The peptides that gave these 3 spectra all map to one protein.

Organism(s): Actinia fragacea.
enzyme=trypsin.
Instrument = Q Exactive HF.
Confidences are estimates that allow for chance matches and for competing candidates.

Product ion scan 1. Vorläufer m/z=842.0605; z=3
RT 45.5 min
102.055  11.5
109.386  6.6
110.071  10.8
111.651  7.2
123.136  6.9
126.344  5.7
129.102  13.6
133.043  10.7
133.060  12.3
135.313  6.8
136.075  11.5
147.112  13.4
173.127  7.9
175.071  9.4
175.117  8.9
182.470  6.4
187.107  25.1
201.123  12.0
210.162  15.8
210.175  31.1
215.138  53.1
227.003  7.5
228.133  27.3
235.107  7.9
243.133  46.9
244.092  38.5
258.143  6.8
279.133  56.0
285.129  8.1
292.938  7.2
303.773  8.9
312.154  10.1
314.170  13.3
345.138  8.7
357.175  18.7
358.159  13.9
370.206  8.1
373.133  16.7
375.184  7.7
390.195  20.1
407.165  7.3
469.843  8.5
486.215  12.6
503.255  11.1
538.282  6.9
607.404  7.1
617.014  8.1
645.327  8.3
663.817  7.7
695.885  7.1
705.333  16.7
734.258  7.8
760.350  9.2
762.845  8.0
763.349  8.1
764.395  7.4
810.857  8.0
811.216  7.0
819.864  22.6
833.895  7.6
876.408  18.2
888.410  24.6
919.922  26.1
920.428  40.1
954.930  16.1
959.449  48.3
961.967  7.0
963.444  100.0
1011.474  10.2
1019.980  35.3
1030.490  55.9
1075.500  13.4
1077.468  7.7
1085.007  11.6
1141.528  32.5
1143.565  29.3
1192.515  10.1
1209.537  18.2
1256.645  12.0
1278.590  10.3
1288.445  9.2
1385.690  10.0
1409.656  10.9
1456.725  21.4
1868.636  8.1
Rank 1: LEDQLSSLNDSLNYQREENEK
Match confidence: probable
What each peak is:
mz,ion
963.444,y16++
215.138,a2+
243.133,b2+
920.428,y15++ 13C
1019.980,y17++
1141.528,y19++
919.922,y15++
819.864,y13++
390.195,y3+
357.175,int. DQL
876.408,y14++
1209.537,y9+
373.133,int. EDQ
705.333,y11++
954.930,y16-NH3++
358.159,b3+
129.102,y1-H2O+
1075.500,y18-NH3++
147.112,y1+
486.215,b4+
102.055,immonium E
136.075,immonium Y
1409.656,y11+
1011.474,y17-NH3++
1192.515,y9-NH3+
763.349,y12++ 13C
810.857,y13-H2O++
762.845,y12++
258.143,y2-H2O+

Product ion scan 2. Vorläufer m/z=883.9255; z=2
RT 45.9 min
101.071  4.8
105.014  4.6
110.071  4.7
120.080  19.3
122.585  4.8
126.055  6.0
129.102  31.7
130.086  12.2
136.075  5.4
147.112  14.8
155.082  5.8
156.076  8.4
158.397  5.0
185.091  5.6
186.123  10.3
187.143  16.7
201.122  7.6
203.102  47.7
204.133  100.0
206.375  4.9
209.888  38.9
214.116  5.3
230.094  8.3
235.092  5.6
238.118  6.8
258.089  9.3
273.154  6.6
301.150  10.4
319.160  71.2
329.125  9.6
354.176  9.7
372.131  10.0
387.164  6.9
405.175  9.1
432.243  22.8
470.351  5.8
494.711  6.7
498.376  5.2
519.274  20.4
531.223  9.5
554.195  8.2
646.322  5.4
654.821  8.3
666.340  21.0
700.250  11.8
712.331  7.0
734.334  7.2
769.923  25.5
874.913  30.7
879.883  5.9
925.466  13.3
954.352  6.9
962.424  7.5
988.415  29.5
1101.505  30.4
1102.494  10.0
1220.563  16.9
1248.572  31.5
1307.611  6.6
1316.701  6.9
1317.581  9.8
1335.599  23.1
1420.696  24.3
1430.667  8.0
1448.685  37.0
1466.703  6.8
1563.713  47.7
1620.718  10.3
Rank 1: TIEDRDEEIFSLN(deam)GK
Match confidence: confident
What each peak is:
mz,ion
204.133,y2+
319.160,y3+
1563.713,b13+
1448.685,b12+
129.102,y1-H2O+
1248.572,b10+
874.913,prec-H2O++
1101.505,b9+
988.415,b8+
1420.696,a12+
1335.599,b11+
432.243,y4+
666.340,y6+
519.274,y5+
120.080,immonium F
187.143,a2+
147.112,y1+
130.086,y1-NH3+
301.150,y3-H2O+
1620.718,b14+
186.123,y2-H2O+
1317.581,b11-H2O+
654.821,y11++
1430.667,b12-H2O+
201.122,int. SL
712.331,y12++
494.711,b8++
1307.611,a11+

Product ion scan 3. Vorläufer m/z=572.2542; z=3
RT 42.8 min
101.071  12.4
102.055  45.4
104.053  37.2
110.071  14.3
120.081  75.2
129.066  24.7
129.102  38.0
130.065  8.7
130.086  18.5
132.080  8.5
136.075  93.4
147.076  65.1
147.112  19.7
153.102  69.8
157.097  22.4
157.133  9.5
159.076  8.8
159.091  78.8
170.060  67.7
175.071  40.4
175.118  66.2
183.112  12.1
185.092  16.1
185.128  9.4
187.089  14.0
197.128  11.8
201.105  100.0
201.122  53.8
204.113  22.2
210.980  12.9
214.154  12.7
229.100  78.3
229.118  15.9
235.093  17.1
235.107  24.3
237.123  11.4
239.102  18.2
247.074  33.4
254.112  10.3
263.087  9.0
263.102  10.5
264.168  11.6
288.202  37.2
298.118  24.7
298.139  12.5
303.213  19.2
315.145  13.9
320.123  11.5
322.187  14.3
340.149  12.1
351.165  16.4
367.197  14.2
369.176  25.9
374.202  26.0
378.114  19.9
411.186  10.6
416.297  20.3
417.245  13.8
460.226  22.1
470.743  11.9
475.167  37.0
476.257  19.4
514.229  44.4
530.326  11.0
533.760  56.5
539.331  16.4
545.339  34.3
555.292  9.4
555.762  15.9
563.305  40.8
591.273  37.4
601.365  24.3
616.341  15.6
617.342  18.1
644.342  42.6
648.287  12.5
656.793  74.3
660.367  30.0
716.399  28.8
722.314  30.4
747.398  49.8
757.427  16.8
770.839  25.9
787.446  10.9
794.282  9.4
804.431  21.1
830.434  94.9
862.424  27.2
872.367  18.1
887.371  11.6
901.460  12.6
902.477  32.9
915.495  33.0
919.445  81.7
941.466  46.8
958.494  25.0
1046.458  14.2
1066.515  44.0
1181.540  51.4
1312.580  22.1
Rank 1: SSPMMDFGDSDEIKR
Match confidence: confident
What each peak is:
mz,ion
919.445,y8+
120.081,immonium F
656.793,y11++
175.118,y1+
147.076,a2+
533.760,y9++
1181.540,y10+
747.398,y6+
102.055,immonium E
514.229,y13+++
1066.515,y9+
175.071,b2+
591.273,y10++
104.053,immonium M
475.167,int. PMMD
545.339,y4+
722.314,y12++
660.367,y5+
862.424,y7+
374.202,y6++
770.839,y13++
460.226,y8++
1312.580,y11+
416.297,y3+
378.114,int. MMD
303.213,y2+
264.168,y4-H2O++
320.123,int. DFG
254.112,b3-H2O+

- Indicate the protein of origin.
  GRIP and coiled-coil domain-containing protein 2-like (LOC116301995, A0A6P8IJG5, Actinia tenebrosa).